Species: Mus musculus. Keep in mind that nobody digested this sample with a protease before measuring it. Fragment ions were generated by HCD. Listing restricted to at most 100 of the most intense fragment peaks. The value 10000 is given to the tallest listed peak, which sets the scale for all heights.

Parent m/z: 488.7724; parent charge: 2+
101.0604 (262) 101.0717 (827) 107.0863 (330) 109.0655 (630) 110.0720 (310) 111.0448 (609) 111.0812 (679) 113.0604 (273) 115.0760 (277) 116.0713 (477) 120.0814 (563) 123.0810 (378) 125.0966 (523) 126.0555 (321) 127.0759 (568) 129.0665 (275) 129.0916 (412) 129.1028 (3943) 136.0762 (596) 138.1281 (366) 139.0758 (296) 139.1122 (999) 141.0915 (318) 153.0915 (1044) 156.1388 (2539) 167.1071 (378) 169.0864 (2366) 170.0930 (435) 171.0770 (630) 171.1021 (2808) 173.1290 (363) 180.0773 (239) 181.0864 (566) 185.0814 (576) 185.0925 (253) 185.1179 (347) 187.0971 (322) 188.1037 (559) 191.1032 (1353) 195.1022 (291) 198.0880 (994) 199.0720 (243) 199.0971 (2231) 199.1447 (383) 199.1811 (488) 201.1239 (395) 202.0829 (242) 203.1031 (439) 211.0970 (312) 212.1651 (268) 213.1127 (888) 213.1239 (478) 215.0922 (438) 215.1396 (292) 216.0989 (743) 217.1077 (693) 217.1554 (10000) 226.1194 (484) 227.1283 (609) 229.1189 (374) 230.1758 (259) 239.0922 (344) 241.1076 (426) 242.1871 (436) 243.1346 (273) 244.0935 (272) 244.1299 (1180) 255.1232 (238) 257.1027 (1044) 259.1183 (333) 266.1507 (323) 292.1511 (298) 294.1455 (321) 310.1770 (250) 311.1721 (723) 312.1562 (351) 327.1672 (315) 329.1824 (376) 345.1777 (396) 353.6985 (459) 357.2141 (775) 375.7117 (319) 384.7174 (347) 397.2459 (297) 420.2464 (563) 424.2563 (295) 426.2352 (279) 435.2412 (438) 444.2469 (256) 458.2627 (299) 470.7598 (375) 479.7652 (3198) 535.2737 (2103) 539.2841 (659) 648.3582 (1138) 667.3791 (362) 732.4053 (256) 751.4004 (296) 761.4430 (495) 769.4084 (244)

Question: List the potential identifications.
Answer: QSLIDKTTA
Conf.: very high

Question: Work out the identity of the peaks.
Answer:
y2 +TA 191.10
y3 +T 292.15
y4 +K 420.25
y5 +D 535.27
y6 +I 648.36
y7 +L 761.44
b2 +QS 216.10
b3 +L 329.18
b8^2 444.25
b2-18 198.09
b2-17 199.07
b3-18 311.17
b3-17 312.16
b4-18 424.26
b5-18 539.28
b6-18 667.38
b7-17 769.41
b7-18^2 384.72
b8-18^2 435.24
a1 101.07
a2 188.10
precursor-18^2 479.77
int DKT-18 327.17
int DKT 345.18
int IDK 357.21
int IDKT 458.26